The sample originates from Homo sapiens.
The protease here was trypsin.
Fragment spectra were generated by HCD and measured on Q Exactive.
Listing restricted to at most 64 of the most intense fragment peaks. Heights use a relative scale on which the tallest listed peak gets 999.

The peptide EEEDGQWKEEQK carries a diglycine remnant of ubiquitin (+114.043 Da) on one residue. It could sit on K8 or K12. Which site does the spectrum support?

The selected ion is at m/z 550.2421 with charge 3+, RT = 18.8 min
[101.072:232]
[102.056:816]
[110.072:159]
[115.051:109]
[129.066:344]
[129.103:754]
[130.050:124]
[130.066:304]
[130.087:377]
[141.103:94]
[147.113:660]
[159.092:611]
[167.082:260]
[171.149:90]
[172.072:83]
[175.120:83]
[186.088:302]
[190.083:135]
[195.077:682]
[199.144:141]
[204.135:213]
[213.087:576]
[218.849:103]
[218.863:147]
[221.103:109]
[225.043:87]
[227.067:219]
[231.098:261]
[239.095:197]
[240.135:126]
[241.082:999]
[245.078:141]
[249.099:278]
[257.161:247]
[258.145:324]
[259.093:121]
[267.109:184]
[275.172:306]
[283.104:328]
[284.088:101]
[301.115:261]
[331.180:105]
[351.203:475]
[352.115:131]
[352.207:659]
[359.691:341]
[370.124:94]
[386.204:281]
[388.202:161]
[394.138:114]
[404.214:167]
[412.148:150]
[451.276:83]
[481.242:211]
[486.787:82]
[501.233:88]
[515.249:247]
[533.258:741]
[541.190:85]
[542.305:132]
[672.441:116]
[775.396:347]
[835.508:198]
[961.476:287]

With the modification on K8 there is a fit to y1 at 147.113, y2 at 275.172 and y4 at 533.258; with it on K12 there is not. So it is K8: EEEDGQWK[GG]EEQK.

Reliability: 99%
Assigned peaks:
| m/z | ion |
|---|---|
| 101.072 | imm. Q |
| 102.056 | a1 |
| 129.103 | y1-H2O |
| 130.087 | y1-NH3 |
| 147.113 | y1 |
| 159.092 | imm. W |
| 186.088 | internal-GQ |
| 227.067 | internal-ED-H2O |
| 231.098 | a2 |
| 241.082 | b2-H2O |
| 245.078 | internal-ED |
| 257.161 | y2-H2O |
| 258.145 | y2-NH3 |
| 259.093 | b2 |
| 275.172 | y2 |
| 301.115 | internal-DGQ |
| 370.124 | b3-H2O |
| 386.204 | y3-H2O |
| 388.202 | y5 2+ |
| 404.214 | y3 |
| 481.242 | y6 2+ |
| 501.233 | internal-K[GG]EE |
| 515.249 | y4-H2O |
| 533.258 | y4 |
| 775.396 | y5 |
| 961.476 | y6 |